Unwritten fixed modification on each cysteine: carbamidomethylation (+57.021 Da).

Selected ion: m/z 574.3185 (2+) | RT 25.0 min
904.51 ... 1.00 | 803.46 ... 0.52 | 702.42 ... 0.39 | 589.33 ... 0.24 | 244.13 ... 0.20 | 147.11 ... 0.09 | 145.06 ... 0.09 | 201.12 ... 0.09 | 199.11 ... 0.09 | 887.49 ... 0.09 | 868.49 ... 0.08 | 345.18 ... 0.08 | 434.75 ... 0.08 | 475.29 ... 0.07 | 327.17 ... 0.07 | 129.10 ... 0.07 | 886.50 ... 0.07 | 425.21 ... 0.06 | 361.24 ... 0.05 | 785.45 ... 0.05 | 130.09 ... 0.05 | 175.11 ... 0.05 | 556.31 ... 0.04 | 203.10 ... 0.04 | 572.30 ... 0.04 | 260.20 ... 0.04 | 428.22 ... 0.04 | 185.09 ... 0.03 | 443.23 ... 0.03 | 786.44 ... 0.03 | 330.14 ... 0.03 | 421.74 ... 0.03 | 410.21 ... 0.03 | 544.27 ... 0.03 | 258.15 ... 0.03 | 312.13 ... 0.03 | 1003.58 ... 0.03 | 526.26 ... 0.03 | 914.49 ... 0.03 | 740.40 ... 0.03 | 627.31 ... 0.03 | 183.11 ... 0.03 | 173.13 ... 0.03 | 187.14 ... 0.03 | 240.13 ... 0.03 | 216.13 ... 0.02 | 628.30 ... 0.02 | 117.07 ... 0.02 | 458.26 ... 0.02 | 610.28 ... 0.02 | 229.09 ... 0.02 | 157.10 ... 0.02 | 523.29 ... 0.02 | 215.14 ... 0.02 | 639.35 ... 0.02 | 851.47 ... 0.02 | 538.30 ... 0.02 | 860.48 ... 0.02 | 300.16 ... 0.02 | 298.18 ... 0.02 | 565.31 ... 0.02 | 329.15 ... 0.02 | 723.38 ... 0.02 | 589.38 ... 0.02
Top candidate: SGVTTLNNTIK
Chance of being right: 0.99
Chemical formula: C48H86N14O18
Matched intensity: 83%
Backbone bonds with an ion: 9 of 10
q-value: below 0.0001
Protein's organism: Flavobacterium johnsoniae
Order not fixed by the main ion series: S1-G2
What each peak is:
904.51 ... 1.00 y8 | 803.46 ... 0.52 y7 | 702.42 ... 0.39 y6 | 589.33 ... 0.24 y5 | 244.13 ... 0.20 b3 | 147.11 ... 0.09 y1 | 145.06 ... 0.09 b2 | 201.12 ... 0.09 int. VT | 199.11 ... 0.09 ? | 887.49 ... 0.09 y8-NH3 | 868.49 ... 0.08 ? | 345.18 ... 0.08 b4 | 434.75 ... 0.08 ? | 475.29 ... 0.07 y4 | 327.17 ... 0.07 b4-H2O | 129.10 ... 0.07 y1-H2O | 886.50 ... 0.07 y8-H2O | 425.21 ... 0.06 ? | 361.24 ... 0.05 y3 | 785.45 ... 0.05 y7-H2O | 130.09 ... 0.05 y1-NH3 | 175.11 ... 0.05 int. TT-CO | 556.31 ... 0.04 ? | 203.10 ... 0.04 int. TT | 572.30 ... 0.04 y5-NH3 | 260.20 ... 0.04 y2 | 428.22 ... 0.04 b5-H2O | 185.09 ... 0.03 int. TT-H2O | 443.23 ... 0.03 int. TLNN | 786.44 ... 0.03 y7-NH3 | 330.14 ... 0.03 int. NNT | 421.74 ... 0.03 ? | 410.21 ... 0.03 ? | 544.27 ... 0.03 ? | 258.15 ... 0.03 int. GVT | 312.13 ... 0.03 int. NNT-H2O | 1003.58 ... 0.03 y9 | 526.26 ... 0.03 ? | 914.49 ... 0.03 ? | 740.40 ... 0.03 ? | 627.31 ... 0.03 ? | 183.11 ... 0.03 int. VT-H2O | 173.13 ... 0.03 int. VT-CO | 187.14 ... 0.03 int. TL-CO | 240.13 ... 0.03 int. GVT-H2O | 216.13 ... 0.02 a3 | 628.30 ... 0.02 ? | 117.07 ... 0.02 a2 | 458.26 ... 0.02 y4-NH3 | 610.28 ... 0.02 ? | 229.09 ... 0.02 int. NN | 157.10 ... 0.02 int. GV | 523.29 ... 0.02 ? | 215.14 ... 0.02 int. TL | 639.35 ... 0.02 ? | 851.47 ... 0.02 ? | 538.30 ... 0.02 ? | 860.48 ... 0.02 ? | 300.16 ... 0.02 ? | 298.18 ... 0.02 ? | 565.31 ... 0.02 p-H2O 2+ | 329.15 ... 0.02 ? | 723.38 ... 0.02 ? | 589.38 ... 0.02 ?

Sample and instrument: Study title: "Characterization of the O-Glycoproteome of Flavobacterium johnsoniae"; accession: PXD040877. Source organism: Flavobacterium johnsoniae UW101. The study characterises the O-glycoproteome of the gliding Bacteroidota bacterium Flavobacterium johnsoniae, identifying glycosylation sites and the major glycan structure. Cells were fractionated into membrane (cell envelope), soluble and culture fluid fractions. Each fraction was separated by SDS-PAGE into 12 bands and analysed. Recorded for this sample: strain: UW101; extract: SDS-PAGE gel bands, trypsin digest. Proteolytic enzyme: trypsin. Acquisition instrument: Orbitrap Fusion Lumos.